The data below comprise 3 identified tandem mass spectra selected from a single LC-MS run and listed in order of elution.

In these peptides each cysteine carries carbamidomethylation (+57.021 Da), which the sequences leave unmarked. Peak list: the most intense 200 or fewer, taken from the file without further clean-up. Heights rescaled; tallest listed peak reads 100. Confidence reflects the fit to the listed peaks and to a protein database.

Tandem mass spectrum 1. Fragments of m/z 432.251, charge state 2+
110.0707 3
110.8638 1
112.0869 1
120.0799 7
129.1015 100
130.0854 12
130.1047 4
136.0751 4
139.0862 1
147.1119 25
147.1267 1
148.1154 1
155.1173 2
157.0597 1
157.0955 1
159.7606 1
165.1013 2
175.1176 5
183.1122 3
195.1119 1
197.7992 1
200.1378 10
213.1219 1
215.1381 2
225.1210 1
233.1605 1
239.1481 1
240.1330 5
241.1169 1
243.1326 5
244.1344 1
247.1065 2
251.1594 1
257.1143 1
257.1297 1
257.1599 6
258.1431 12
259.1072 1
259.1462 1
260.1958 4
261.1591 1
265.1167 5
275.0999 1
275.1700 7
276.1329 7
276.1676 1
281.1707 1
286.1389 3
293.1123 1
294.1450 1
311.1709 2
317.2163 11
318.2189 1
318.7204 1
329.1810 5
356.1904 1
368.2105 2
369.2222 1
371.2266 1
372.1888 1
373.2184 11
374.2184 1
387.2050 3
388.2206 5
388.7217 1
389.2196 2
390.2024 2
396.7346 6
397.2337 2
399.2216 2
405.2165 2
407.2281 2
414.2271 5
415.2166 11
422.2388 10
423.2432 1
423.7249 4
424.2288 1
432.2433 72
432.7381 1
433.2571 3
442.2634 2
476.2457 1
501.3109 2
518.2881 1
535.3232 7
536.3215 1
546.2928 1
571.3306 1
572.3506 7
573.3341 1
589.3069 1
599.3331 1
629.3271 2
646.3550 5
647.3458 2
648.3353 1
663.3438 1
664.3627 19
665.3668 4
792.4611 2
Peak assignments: 147.1119: y1; 275.1700: y2; 422.2388: y3; 535.3232: y4; 664.3627: y5; 792.4611: y6; 396.7346: y6 2+; 200.1378: b2; 329.1810: b3; 442.2634: b4; 129.1015: y1-H2O; 130.0854: y1-NH3; 257.1599: y2-H2O; 258.1431: y2-NH3; 405.2165: y3-NH3; 518.2881: y4-NH3; 646.3550: y5-H2O; 647.3458: y5-NH3; 388.2206: y6-NH3 2+; 183.1122: b2-NH3; 311.1709: b3-H2O; 213.1219: b4-NH3 2+; 371.2266: internal-KEI; 372.1888: internal-EIF-H2O; 389.2196: internal-IFQ; 390.2024: internal-EIF; 120.0799: imm(F); 130.1047: y1-H2O isotope; 148.1154: y1 isotope; 259.1462: y2-NH3 isotope; 388.7217: y6-NH3 2+ isotope; 397.2337: y6 2+ isotope; 423.2432: y3 isotope; 536.3215: y4 isotope; 665.3668: y5 isotope
Assignment: AKEIFQK - high
Mods: none
Cleavages seen: 6 of 6
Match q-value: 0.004
From protein: Poly [ADP-ribose] polymerase 2 (PARP2, Q9UGN5)

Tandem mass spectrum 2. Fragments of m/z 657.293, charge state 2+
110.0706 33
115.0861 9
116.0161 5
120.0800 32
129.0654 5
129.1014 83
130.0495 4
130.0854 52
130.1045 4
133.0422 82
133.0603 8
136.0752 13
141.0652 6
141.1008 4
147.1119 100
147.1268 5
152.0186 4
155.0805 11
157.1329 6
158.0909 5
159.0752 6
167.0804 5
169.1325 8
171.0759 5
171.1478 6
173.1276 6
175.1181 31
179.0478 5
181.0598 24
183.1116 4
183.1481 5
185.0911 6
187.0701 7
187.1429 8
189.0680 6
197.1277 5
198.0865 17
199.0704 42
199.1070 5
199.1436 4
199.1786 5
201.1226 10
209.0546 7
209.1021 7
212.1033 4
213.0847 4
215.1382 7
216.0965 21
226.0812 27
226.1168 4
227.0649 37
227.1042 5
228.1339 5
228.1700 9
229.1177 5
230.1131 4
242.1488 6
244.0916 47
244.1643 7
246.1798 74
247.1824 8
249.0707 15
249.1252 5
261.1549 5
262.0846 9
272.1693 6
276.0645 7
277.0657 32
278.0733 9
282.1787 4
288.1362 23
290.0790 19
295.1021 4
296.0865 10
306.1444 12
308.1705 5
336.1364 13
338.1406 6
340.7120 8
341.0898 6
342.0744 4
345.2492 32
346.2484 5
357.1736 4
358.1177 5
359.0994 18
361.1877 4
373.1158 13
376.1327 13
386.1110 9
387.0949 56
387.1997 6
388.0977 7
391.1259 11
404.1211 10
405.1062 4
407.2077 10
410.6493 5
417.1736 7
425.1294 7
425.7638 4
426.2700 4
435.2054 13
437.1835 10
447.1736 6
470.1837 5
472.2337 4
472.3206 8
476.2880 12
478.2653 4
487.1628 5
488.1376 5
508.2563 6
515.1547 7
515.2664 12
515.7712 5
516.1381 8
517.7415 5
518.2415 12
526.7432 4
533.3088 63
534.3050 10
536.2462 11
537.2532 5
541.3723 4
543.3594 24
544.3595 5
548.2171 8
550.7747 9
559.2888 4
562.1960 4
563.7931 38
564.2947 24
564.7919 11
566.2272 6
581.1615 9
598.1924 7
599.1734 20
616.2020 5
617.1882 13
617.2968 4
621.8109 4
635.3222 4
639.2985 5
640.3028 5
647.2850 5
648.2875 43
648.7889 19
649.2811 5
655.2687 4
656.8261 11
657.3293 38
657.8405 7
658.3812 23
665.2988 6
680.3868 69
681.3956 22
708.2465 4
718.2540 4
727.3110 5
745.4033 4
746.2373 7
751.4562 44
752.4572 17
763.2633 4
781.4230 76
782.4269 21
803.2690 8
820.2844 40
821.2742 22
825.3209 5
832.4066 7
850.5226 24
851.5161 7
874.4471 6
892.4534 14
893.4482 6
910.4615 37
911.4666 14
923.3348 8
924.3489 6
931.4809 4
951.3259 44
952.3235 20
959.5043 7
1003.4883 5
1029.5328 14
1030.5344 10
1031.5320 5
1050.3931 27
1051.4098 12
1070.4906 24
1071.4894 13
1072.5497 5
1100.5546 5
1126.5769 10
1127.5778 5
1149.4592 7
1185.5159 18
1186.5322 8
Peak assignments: 147.1119: y1; 246.1798: y2; 345.2492: y3; 476.2880: y4; 533.3088: y5; 781.4230: y7; 910.4615: y8; 1070.4906: y9; 1185.5159: y10; 244.0916: b2; 404.1211: b3; 129.1014: y1-H2O; 130.0854: y1-NH3; 228.1700: y2-H2O; 892.4534: y8-H2O; 526.7432: y9-H2O 2+; 226.0812: b2-H2O; 227.0649: b2-NH3; 386.1110: b3-H2O; 387.0949: b3-NH3; 515.1547: b4-H2O; 516.1381: b4-NH3; 616.2020: b5-H2O; 617.1882: b5-NH3; 763.2633: b6-H2O; 820.2844: b7-H2O; 821.2742: b7-NH3; 951.3259: b8-H2O; 1050.3931: b9-H2O; 1149.4592: b10-H2O; 216.0965: a2; 648.2875: parent-H2O 2+; 171.1478: internal-VV-CO; 189.0680: internal-GM; 199.1436: internal-VV; 262.0846: internal-CE-CO; 276.0645: internal-DC; 288.1362: internal-GMV; 290.0790: internal-CE; 306.1444: internal-TFG; 336.1364: internal-FGM; 373.1158: internal-CET-H2O; 391.1259: internal-CET; 405.1062: internal-DCE; 435.2054: internal-FGMV; 437.1835: internal-TFGM; 120.0800: imm(F); 133.0422: imm(C(cam)); 130.1045: y1-H2O isotope; 247.1824: y2 isotope; 388.0977: b3-NH3 isotope; 648.7889: parent-H2O 2+ isotope; 782.4269: y7 isotope; 911.4666: y8 isotope; 952.3235: b8-H2O isotope; 1071.4894: y9 isotope
Assignment: QDCETFGMVVK - high
Mods: only the fixed ones
Cleavages seen: 9 of 10
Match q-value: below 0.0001
From protein: Periphilin-1 (PPHLN1, Q8NEY8)

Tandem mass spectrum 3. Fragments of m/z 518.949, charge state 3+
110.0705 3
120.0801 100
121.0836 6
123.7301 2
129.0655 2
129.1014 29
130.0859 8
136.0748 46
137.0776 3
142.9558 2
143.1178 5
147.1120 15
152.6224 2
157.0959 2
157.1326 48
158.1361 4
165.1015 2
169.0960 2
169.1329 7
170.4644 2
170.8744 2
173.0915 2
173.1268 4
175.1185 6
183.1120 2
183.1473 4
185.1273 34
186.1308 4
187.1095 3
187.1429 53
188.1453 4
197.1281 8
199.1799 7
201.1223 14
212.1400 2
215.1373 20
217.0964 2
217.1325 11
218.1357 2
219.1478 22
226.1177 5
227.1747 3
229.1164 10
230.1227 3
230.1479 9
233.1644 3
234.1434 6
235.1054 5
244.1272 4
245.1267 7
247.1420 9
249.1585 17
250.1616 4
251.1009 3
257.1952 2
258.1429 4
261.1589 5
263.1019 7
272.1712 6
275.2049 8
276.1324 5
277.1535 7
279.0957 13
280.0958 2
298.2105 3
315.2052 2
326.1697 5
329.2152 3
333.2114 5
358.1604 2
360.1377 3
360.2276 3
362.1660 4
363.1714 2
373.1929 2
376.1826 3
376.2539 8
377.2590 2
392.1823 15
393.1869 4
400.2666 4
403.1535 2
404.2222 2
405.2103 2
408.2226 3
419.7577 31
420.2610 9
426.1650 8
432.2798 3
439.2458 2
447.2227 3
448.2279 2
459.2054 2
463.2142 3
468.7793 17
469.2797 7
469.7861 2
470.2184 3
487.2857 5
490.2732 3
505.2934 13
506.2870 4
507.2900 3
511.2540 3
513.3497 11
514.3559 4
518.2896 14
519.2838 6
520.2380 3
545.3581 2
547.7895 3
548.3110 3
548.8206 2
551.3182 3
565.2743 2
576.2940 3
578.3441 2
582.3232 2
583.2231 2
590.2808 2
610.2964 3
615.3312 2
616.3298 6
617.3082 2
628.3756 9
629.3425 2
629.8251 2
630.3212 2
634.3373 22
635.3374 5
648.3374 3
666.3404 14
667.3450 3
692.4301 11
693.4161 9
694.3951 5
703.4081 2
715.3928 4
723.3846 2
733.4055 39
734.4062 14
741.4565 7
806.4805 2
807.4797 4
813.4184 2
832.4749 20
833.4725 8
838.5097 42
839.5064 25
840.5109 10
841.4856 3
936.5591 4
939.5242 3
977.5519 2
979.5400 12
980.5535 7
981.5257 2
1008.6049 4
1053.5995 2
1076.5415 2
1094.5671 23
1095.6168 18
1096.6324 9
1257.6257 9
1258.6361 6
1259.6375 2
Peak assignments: 147.1120: y1; 275.2049: y2; 376.2539: y3; 505.2934: y4; 634.3373: y5; 733.4055: y6; 832.4749: y7; 979.5400: y8; 490.2732: y8 2+; 1094.5671: y9; 547.7895: y9 2+; 1257.6257: y10; 185.1273: b2; 298.2105: b3; 576.2940: b5; 129.1014: y1-H2O; 130.0859: y1-NH3; 257.1952: y2-H2O; 487.2857: y4-H2O; 616.3298: y5-H2O; 617.3082: y5-NH3; 715.3928: y6-H2O; 408.2226: y7-NH3 2+; 157.1326: a2; 201.1223: internal-VE-CO; 212.1400: internal-TK-H2O; 219.1478: internal-FV-CO; 229.1164: internal-VE; 230.1479: internal-TK; 235.1054: internal-DF-CO; 247.1420: internal-FV; 249.1585: internal-LY-CO; 251.1009: internal-YD-CO; 263.1019: internal-DF; 277.1535: internal-LY; 279.0957: internal-YD; 358.1604: internal-VEE; 360.1377: internal-EET; 362.1660: internal-DFV; 392.1823: internal-LYD; 426.1650: internal-YDF; 459.2054: internal-VEET; 463.2142: internal-ALYD; 120.0801: imm(F); 136.0748: imm(Y); 121.0836: imm(F) isotope; 137.0776: imm(Y) isotope; 158.1361: a2 isotope; 186.1308: b2 isotope; 250.1616: internal-LY-CO isotope; 363.1714: internal-DFV isotope; 377.2590: y3 isotope; 393.1869: internal-LYD isotope; 635.3374: y5 isotope; 734.4062: y6 isotope; 833.4725: y7 isotope; 1258.6361: y10 isotope; 1259.6375: y10 2nd isotope
Assignment: LALYDFVVEETKK - high
Mods: none
Cleavages seen: 11 of 12
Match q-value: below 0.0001
From protein: U11/U12 small nuclear ribonucleoprotein 48 kDa protein (SNRNP48, Q6IEG0)

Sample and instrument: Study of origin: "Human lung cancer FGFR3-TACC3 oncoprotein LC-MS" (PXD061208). Taxon: Homo sapiens. Sample details: strain: A549; material: cell lysate immunoprecipitate; extract: anti-FLAG immunoprecipitation. Enzymatic digestion was performed using trypsin. Mass spectrometer: Orbitrap Exploris 480. Fragmentation method: HCD.